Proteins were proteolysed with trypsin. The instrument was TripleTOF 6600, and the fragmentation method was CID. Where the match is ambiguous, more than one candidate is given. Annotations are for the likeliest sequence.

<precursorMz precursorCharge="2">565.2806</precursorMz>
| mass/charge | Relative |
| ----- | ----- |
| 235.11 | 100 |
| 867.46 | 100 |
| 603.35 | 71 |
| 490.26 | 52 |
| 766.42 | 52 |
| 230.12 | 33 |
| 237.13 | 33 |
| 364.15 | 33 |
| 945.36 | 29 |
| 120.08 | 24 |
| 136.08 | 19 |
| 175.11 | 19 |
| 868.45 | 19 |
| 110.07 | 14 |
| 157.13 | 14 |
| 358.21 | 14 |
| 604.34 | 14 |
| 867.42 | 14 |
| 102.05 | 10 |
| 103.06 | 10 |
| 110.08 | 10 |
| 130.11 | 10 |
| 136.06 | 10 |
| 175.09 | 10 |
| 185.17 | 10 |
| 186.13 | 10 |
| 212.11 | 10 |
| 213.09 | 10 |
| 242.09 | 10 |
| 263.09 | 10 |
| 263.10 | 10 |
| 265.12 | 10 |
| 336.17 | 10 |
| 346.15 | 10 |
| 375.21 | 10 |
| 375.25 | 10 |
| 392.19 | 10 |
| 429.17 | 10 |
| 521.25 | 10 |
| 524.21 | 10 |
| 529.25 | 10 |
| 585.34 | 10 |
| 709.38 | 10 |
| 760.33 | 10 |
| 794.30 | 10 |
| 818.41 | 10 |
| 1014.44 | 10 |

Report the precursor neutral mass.
1128.547 Da, which is the difference m/z − 1.00728 multiplied by 2.

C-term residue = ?
R, arginine.

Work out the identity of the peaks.
120.08 is imm F; 175.11 is y1; 235.11 is a2; 237.13 is y4-NH3^2+; 263.10 is b2; 265.12 is int. TY; 336.17 is a3; 346.15 is b3-H2O; 358.21 is y3-NH3; 364.15 is b3; 490.26 is y4; 585.34 is y5-H2O; 603.35 is y5; 766.42 is y6; 867.46 is y7; 868.45 is y7 13C

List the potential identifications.
DFTYIDLSR
Est. probability: 99%

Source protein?
Leucine-rich repeat-containing N-terminal plant-type domain-containing protein (G4B88_012294, A0A7J6I653), residues 219 to 227; number of other genes with the same peptide: 5.